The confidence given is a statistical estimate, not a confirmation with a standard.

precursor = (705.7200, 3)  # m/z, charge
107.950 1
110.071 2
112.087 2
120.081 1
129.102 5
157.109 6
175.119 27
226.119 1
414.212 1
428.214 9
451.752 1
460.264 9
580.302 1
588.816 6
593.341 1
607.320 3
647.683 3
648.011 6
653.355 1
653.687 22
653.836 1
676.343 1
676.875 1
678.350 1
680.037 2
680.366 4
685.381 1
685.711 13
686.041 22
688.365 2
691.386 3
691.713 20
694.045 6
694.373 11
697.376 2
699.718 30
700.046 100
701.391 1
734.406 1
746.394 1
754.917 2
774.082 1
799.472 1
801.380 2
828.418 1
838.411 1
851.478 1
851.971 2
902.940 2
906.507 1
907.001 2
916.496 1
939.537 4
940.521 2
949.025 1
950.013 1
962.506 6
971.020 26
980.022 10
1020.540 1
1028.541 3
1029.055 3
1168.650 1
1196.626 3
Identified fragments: {"175.119": "y1 +R", "607.320": "y5", "460.264": "y7²⁺ +RR", "588.816": "y9²⁺ +QE", "851.478": "y14²⁺", "980.022": "y16²⁺ +QE", "653.687": "y16³⁺", "414.212": "b3 +RQE", "939.537": "b8", "1196.626": "b10 +QE", "676.875": "b11²⁺ +R", "754.917": "b12²⁺ +R", "906.507": "b15²⁺ +GFV", "971.020": "b16²⁺ +E", "157.109": "y1-H2O", "746.394": "y6-NH3", "451.752": "y7-NH3²⁺", "580.302": "y9-NH3²⁺", "907.001": "y15-H2O²⁺", "680.366": "b6-NH3", "962.506": "b16-NH3²⁺", "699.718": "parent-H2O³⁺", "700.046": "parent-NH3³⁺", "112.087": "imm R-NH3", "120.081": "imm F"}
Putative IDs:
#1 RQEVIALEQERRGFVER, probability 99%
Modifications: none
Calculated monoisotopic mass: 2114.1345 Da
Error: +1.7 ppm
Backbone bonds with an ion: 8 of 16
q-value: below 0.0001
Source protein: Outer membrane chaperone Skp (OmpH) (Amuc_0405, B2UND1)

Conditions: The sample derives from Akkermansia muciniphila ATCC BAA-835. Sample conditions: strain: MucT (ATCC BAA-835); material: cells; medium: basal medium; treatment: vehicle control; time: 12 h. The proteins underwent trypsin digestion. The peptide ions were fragmented by HCD; the mass spectrometer was Orbitrap Exploris 480.